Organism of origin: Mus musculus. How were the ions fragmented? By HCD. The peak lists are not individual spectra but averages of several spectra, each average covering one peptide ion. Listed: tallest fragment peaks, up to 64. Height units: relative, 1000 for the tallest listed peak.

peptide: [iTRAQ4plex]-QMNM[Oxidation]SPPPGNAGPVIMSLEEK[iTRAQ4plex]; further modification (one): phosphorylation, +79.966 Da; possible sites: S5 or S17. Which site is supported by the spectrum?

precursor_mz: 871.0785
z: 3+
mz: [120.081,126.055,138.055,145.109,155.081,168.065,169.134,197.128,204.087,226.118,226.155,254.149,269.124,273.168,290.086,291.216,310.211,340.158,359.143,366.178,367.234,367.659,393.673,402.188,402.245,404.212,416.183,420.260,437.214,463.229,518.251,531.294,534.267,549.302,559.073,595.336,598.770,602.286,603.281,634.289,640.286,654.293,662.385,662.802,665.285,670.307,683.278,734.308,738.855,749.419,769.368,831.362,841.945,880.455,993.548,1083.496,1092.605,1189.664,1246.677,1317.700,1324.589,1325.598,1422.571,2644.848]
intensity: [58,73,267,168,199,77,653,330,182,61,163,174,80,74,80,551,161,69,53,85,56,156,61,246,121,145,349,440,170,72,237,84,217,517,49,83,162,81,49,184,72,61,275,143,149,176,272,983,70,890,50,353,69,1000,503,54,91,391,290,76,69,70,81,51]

Ion evidence (y5 at 749.419, y6 at 880.455 and y7 at 993.548) fits S5, not S17. It is on S5, making the peptide [iTRAQ4plex]-QMNM[Oxidation]S[Phospho]PPPGNAGPVIMSLEEK[iTRAQ4plex].

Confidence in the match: 98%
Ion assignments: 145.109 [tag ion]; 155.081 [int PG]; 169.134 [int PV-CO]; 197.128 [int PV]; 226.118 [int AGP]; 254.149 [int GPV]; 269.124 [int PGN]; 273.168 [b1]; 291.216 [y1]; 310.211 [int PVI]; 340.158 [int PGNA]; 366.178 [int PPGN]; 367.234 [int GPVI]; 402.245 [y2-H2O]; 404.212 [b2]; 420.260 [y2]; 437.214 [int PPGNA]; 463.229 [int PPPGN]; 518.251 [b3]; 531.294 [y3-H2O]; 534.267 [int PPPGNA]; 549.302 [y3]; 595.336 [y9 2+]; 662.385 [y4]; 665.285 [b4]; 734.308 [b5-H3PO4]; 749.419 [y5]; 831.362 [b6-H3PO4]; 841.945 [y15 2+]; 880.455 [y6]; 993.548 [y7]; 1092.605 [y8]; 1189.664 [y9]; 1246.677 [y10]; 1317.700 [y11]; 1324.589 [b12-H3PO4]; 1325.598 [b12-H3PO4 isotope]; 1422.571 [b12]